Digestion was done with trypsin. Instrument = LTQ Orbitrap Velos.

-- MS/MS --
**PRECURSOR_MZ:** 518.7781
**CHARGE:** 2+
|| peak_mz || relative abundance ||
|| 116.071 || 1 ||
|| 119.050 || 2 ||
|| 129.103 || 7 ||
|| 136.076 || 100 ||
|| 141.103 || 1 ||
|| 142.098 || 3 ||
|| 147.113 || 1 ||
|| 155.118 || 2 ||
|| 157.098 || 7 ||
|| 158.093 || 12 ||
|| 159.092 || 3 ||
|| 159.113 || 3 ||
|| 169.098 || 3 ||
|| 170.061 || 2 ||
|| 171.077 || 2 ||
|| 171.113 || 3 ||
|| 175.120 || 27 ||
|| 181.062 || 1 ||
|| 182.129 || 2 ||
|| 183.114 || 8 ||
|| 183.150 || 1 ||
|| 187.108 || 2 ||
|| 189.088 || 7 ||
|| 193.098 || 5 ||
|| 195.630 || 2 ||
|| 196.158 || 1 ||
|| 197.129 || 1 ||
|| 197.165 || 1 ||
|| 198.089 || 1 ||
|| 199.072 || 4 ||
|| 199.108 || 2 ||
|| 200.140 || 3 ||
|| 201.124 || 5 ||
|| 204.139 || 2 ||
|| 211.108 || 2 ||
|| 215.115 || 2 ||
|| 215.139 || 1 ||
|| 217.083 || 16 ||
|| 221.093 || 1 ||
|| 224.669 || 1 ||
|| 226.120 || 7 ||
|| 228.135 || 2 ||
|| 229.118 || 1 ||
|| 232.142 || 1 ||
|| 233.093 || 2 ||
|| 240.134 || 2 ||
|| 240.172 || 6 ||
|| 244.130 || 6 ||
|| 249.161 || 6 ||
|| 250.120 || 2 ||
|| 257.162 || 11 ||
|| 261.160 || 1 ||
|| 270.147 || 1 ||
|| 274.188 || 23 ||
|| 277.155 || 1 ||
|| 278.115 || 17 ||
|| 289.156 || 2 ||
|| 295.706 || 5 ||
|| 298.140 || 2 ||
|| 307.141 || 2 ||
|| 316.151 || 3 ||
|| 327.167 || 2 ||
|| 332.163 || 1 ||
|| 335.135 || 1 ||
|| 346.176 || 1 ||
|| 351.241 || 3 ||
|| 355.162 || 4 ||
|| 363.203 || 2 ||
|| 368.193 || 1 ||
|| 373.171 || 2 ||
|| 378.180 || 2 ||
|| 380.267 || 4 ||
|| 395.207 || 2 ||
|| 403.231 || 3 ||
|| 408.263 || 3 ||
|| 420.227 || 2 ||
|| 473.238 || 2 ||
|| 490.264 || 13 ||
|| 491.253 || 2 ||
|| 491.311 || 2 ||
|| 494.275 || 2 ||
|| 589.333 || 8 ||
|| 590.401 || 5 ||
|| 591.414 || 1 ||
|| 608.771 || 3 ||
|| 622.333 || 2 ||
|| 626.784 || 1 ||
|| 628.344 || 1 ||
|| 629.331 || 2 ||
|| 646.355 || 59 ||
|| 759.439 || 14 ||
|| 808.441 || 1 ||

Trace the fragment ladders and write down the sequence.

Precursor at m/z 518.7781 and 2+, hence neutral mass 1035.542 Da.

y ladder, starting at 19.018 for water plus a proton, read from the C-terminus:
y1 175.120: +156.102 = R
y2 274.188: +99.068 = V
y3 403.231: +129.043 = E
y4 490.264: +87.033 = S
y5 589.333: +99.069 = V
y6 646.355: +57.022 = G
y7 759.439: +113.084 = L/I
Mass difference, last y ion to MH+: 277.11 = a gap (could be N + Y, in either order)

These singly charged ions give only part of the sequence: <277.11>LGVSEVR. L = Leu or Ile.

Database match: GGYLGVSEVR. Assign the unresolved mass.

277.11 Da is GGY, whose residues add up to 277.106.
The whole peptide comes to 1035.535 Da, against 1035.542 measured.

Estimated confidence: 0.99
Ions assigned: 129.10 is internal GV-CO, 136.08 is imm. Y, 157.10 is internal GV, 158.09 is y1-NH3, 159.11 is internal VS-CO, 169.10 is internal VS-H2O, 171.11 is internal LG, 175.12 is y1, 187.11 is internal VS, 189.09 is internal SE-CO, 193.10 is internal GY-CO, 199.07 is internal SE-H2O, 201.12 is internal EV-CO, 211.11 is internal EV-H2O, 217.08 is internal SE, 221.09 is internal GY, 226.12 is internal GVS-H2O, 229.12 is internal EV, 244.13 is internal GVS, 249.16 is internal YL-CO, 250.12 is a3, 257.16 is y2-NH3, 274.19 is y2, 277.16 is internal YL, 278.12 is b3, 298.14 is internal VSE-H2O, 316.15 is internal VSE, 373.17 is internal GVSE, 403.23 is y3, 473.24 is y4-NH3, 490.26 is y4, 589.33 is y5, 628.34 is y6-H2O, 629.33 is y6-NH3, 646.36 is y6, 759.44 is y7